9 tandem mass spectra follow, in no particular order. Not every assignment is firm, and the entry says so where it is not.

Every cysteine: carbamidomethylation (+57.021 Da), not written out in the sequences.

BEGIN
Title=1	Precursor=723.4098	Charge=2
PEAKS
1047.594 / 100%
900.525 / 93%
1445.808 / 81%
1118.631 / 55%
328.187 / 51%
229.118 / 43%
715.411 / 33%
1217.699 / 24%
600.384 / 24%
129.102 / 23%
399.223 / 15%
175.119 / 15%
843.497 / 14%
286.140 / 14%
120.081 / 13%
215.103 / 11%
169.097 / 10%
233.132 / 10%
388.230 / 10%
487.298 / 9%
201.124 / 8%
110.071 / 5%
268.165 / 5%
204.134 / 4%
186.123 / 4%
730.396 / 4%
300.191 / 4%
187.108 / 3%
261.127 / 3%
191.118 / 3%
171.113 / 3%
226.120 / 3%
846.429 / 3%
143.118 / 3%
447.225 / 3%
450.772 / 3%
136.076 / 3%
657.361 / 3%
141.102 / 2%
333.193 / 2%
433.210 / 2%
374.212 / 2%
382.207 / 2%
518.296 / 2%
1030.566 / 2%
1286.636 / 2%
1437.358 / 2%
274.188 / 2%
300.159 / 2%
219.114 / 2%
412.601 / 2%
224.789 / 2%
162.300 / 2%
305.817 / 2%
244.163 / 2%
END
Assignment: LDVAFGKDIVNVR (prob. 99%)
Monoisotopic mass: 1444.8038 Da
Mass error: +0.9 ppm
Explained intensity: 86%
Residues whose order the peaks leave open: L1-D2
Ion assignments:
- 120.081: immonium F
- 143.118: int VA-CO
- 171.113: int VA
- 175.119: y1+
- 186.123: int GK
- 187.108: int DV-CO
- 191.118: int AF-CO
- 201.124: a2+
- 215.103: int DV
- 219.114: int AF
- 229.118: b2+
- 274.188: y2+
- 286.140: int DVA
- 300.191: a3+
- 328.187: b3+
- 333.193: int FGK
- 388.230: y3+
- 399.223: b4+
- 433.210: int DVAF
- 487.298: y4+
- 600.384: y5+
- 715.411: y6+
- 843.497: y7+
- 846.429: b8+
- 900.525: y8+
- 1030.566: y9-NH3+
- 1047.594: y9+
- 1118.631: y10+
- 1217.699: y11+
- 1445.808: precursor+

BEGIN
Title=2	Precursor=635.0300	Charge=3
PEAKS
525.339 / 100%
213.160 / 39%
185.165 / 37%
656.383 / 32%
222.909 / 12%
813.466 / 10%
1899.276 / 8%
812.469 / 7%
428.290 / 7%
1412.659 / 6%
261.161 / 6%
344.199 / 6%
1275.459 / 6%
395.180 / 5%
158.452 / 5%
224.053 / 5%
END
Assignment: VIIFLTADAFGVMPPIAK (prob. 90%)
Monoisotopic mass: 1902.0689 Da
Mass error: -0.4 ppm
Explained intensity: 78%
Residues whose order the peaks leave open: V1-I2, I3-F10, G11-V12, P15-K18
Ion assignments:
- 185.165: a2+
- 213.160: b2+
- 261.161: int IF
- 428.290: y4+
- 525.339: y5+
- 656.383: y6+
- 812.469: y8+

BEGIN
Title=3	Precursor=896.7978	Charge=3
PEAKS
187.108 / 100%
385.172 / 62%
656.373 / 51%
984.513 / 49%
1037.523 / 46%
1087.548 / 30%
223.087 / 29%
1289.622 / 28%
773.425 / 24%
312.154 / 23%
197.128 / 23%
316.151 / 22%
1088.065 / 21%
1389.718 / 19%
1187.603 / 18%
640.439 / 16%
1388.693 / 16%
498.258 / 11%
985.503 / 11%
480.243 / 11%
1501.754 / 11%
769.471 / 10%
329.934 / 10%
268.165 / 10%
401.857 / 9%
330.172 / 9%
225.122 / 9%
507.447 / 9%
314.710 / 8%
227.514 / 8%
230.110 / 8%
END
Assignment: SVESIVTELQTIVSSMPNPEKKGQS (prob. 90%)
Monoisotopic mass: 2687.3688 Da
Mass error: +1.0 ppm
Explained intensity: 56%
Residues whose order the peaks leave open: S1-V2, S4-V6, T7-T11, S14-M16, P17-N18, P19-S25
Ion assignments:
- 187.108: b2+
- 316.151: b3+
- 330.172: y6-NH3++
- 385.172: b4-H2O+
- 498.258: b5-H2O+
- 773.425: y7+
- 984.513: y9+
- 1037.523: y19++
- 1187.603: b11+
- 1289.622: y12+
- 1388.693: y13+
- 1501.754: y14+

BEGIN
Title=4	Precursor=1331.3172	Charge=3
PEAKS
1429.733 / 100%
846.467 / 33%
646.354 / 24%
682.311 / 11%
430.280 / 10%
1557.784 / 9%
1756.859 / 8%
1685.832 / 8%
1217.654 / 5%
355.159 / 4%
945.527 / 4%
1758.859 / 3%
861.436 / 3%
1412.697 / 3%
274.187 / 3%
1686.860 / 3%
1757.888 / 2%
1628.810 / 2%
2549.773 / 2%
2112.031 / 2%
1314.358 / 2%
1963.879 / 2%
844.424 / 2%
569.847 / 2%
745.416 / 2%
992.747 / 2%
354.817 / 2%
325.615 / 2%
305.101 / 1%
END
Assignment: IFGTINNTPVDLTFSCTPAGEAGAQPDNSAVTVSEGVVR (prob. 90%)
Monoisotopic mass: 3990.9269 Da
Mass error: +0.7 ppm
Explained intensity: 86%
Residues whose order the peaks leave open: I1-N6, N7-T8, P9-E21, P26-D27, N28-A30, V33-E35, G36-V37, V38-R39
Ion assignments:
- 274.187: y2+
- 355.159: int PAGE
- 430.280: y4+
- 646.354: b6+
- 745.416: y7+
- 844.424: b8-NH3+
- 846.467: y8+
- 861.436: b8+
- 945.527: y9+
- 1217.654: y12+
- 1412.697: y14-NH3+
- 1429.733: y14+
- 1557.784: y15+
- 1628.810: y16+
- 1685.832: y17+
- 1756.859: y18+

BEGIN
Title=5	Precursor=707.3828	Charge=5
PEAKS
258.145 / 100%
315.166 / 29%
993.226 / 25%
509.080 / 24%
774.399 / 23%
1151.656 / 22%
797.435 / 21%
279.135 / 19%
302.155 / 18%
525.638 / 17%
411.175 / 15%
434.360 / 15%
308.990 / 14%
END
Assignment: SAVIGMIGAVLGIERDHSLGEIYGPGYLELFKK (prob. 60%)
Ion assignments:
- 258.145: b3+
- 302.155: int IGM
- 1151.656: y10+

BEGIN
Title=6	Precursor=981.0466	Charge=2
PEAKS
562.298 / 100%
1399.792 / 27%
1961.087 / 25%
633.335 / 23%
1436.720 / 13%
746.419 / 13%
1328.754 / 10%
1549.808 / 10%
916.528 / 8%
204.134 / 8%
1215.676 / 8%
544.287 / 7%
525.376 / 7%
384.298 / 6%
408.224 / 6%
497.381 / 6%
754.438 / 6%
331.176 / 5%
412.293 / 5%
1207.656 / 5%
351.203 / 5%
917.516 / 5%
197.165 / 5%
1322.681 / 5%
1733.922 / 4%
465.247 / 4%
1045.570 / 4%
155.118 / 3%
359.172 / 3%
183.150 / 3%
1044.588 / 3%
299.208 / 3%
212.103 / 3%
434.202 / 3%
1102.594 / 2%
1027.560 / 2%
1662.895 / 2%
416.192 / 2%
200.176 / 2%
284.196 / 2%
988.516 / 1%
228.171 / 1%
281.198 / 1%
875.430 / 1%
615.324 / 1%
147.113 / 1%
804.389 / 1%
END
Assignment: KVALLNDYQGILAPGGFGK (prob. 99%)
Monoisotopic mass: 1960.0782 Da
Mass error: +0.2 ppm
Explained intensity: 91%
Residues whose order the peaks leave open: K1-V2
Ion assignments:
- 147.113: y1+
- 200.176: a2+
- 204.134: y2+
- 212.103: int PGG
- 228.171: b2+
- 281.198: b3-H2O+
- 284.196: int VAL
- 299.208: b3+
- 351.203: y3+
- 359.172: int PGGF
- 384.298: a4+
- 408.224: y4+
- 412.293: b4+
- 416.192: int PGGFG
- 465.247: y5+
- 497.381: a5+
- 525.376: b5+
- 562.298: y6+
- 633.335: y7+
- 746.419: y8+
- 754.438: b7+
- 916.528: y10+
- 917.516: b8+
- 1027.560: b9-H2O+
- 1044.588: y11+
- 1045.570: b9+
- 1102.594: b10+
- 1207.656: y12+
- 1215.676: b11+
- 1322.681: y13+
- 1328.754: b12+
- 1399.792: b13+
- 1436.720: y14+
- 1549.808: y15+
- 1662.895: y16+
- 1733.922: y17+
- 1961.087: precursor+

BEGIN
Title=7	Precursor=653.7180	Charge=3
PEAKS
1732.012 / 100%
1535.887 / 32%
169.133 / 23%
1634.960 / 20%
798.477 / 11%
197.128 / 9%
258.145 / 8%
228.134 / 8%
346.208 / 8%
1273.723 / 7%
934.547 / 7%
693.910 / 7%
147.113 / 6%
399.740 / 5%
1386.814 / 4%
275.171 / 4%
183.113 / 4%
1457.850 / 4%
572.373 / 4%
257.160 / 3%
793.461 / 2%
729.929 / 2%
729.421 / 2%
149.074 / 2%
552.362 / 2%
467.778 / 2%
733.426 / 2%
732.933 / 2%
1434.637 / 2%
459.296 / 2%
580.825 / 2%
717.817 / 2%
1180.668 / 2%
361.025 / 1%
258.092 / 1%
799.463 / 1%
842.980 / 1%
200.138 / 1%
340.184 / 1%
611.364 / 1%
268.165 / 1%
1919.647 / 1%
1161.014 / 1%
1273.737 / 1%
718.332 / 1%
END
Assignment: AGVPVAKRPGEVPELLAQK (prob. 99%)
Monoisotopic mass: 1958.1313 Da
Mass error: +0.4 ppm
Explained intensity: 81%
Residues whose order the peaks leave open: A1-V3, K7-R8, P9-V12, P13-E14
Ion assignments:
- 147.113: y1+
- 169.133: int VP-CO
- 197.128: int VP
- 200.138: a3+
- 228.134: b3+
- 257.160: y2-H2O+
- 258.145: y2-NH3+
- 268.165: int PVA
- 275.171: y2+
- 340.184: int PEL
- 346.208: y3+
- 399.740: y7++
- 459.296: y4+
- 552.362: int PVAKR
- 572.373: y5+
- 732.933: y13++
- 798.477: y7+
- 842.980: b17++
- 1180.668: y11+
- 1535.887: y14+
- 1634.960: y15+
- 1732.012: y16+

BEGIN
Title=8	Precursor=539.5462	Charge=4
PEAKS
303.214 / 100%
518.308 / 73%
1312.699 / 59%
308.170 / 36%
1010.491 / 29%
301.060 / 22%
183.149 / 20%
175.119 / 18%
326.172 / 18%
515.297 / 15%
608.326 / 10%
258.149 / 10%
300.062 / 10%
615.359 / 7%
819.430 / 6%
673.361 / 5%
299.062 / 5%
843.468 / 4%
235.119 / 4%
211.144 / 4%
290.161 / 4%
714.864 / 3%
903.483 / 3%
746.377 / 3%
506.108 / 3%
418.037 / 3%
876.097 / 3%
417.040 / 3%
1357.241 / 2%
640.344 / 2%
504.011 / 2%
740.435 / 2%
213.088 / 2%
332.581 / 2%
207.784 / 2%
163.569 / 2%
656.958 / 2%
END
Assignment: AVHPLPIDPTGRVESAPDKR (prob. 90%)
Monoisotopic mass: 2154.1546 Da
Mass error: +0.5 ppm
Explained intensity: 80%
Residues whose order the peaks leave open: A1-H3, P4-L5, I7-D8, T10-E14, S15-A16, P17-D18
Ion assignments:
- 175.119: y1+
- 183.149: int PL-CO
- 211.144: int PL
- 213.088: int DP
- 235.119: int HP
- 258.149: y4++
- 290.161: b3-H2O+
- 303.214: y2+
- 308.170: b3+
- 326.172: int PID
- 515.297: y4+
- 518.308: b5+
- 608.326: y11++
- 615.359: b6+
- 640.344: int PTGRVE
- 673.361: y6+
- 819.430: y15++
- 843.468: b8+
- 1312.699: y12+

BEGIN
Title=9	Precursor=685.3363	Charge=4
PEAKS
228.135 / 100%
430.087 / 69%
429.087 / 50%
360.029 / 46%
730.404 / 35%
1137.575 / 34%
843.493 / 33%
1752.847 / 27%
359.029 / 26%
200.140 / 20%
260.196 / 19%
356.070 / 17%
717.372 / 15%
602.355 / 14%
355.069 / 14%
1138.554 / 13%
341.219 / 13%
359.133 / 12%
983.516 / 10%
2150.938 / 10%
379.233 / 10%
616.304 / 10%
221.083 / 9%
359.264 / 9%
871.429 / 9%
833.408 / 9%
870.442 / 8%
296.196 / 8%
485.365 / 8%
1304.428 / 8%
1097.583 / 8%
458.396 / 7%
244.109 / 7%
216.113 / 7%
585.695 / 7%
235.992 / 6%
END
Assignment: LNLMGWDGVPMHHISFWDNEVLK (prob. 90%)
Monoisotopic mass: 2737.3145 Da
Mass error: +0.6 ppm
Explained intensity: 39%
Residues whose order the peaks leave open: L1-N2, M4-V9, P10-I14, S15-W17, N19-E20, L22-K23
Ion assignments:
- 200.140: a2+
- 228.135: b2+
- 260.196: y2+
- 341.219: b3+
- 359.133: int GWD
- 359.264: y3+
- 602.355: y5+
- 616.304: int PMHHI
- 717.372: y6+
- 1137.575: y9+
- 1752.847: y14+

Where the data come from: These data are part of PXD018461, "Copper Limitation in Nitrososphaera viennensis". The analysed material came from Nitrososphaera viennensis EN76. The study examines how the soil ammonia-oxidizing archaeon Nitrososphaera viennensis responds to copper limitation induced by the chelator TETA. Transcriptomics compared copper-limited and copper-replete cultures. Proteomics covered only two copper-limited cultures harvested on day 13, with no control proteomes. Proteolytic enzyme: trypsin. MS instrument: Q Exactive Plus. Multiply charged fragments may be listed at their singly charged m/z, since the data were charge-deconvoluted.